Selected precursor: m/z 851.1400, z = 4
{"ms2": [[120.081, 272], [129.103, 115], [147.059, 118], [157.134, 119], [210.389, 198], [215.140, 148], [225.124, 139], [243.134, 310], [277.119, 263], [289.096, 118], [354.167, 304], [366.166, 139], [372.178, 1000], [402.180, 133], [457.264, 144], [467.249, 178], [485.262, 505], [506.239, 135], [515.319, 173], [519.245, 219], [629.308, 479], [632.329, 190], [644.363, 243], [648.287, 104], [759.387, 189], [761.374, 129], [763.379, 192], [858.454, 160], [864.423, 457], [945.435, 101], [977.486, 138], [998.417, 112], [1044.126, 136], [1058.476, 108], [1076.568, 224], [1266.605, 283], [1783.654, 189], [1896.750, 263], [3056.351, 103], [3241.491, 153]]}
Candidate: SAIANAEHNYEM(ox)DANNLVISQAFVDEGPTLK, carrying an aluminium ion in place of three protons (+23.958 Da) at an undetermined site, probability 0.40
Peak assignments: 120.081 is imm(F), 129.103 is y1-H2O, 515.319 is y5, 644.363 is y6, 759.387 is y7, 858.454 is y8, 1044.126 is y28+++, 1076.568 is y10

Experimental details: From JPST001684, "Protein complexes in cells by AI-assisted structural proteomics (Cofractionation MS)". Sample organism: Bacillus subtilis subsp. subtilis str. 168. Sample conditions: strain: 168. Proteins were digested with trypsin. Which instrument? Q Exactive.